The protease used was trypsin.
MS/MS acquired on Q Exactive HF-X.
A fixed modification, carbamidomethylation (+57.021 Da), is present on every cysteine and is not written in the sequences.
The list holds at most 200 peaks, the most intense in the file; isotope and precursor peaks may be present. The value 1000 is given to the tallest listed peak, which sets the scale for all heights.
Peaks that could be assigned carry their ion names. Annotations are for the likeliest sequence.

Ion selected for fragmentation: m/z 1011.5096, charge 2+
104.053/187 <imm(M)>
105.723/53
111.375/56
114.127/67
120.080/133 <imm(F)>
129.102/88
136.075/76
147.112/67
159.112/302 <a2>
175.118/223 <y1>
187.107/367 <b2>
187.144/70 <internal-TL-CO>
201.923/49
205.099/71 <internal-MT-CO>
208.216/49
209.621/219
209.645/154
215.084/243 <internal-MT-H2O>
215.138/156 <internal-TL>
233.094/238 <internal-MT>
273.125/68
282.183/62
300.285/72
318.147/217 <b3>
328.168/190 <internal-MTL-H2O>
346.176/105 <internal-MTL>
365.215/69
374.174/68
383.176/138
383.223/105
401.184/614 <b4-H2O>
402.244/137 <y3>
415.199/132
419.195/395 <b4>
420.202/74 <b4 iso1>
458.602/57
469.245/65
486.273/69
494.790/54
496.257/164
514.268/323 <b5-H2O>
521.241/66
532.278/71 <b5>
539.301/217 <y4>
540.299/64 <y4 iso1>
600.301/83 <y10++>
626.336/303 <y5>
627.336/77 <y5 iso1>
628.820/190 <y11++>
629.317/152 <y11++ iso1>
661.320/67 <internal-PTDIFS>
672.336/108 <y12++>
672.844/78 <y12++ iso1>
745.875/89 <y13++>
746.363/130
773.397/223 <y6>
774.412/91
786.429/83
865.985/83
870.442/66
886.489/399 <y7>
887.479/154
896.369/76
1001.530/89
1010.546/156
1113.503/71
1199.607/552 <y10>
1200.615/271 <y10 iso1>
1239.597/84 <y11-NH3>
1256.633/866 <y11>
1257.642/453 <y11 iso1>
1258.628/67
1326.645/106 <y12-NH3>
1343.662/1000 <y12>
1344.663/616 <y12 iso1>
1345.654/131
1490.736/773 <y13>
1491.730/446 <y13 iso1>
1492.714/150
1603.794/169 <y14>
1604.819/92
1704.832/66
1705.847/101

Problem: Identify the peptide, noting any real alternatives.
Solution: SVMTLFSGPTDIFSHQVR (99%)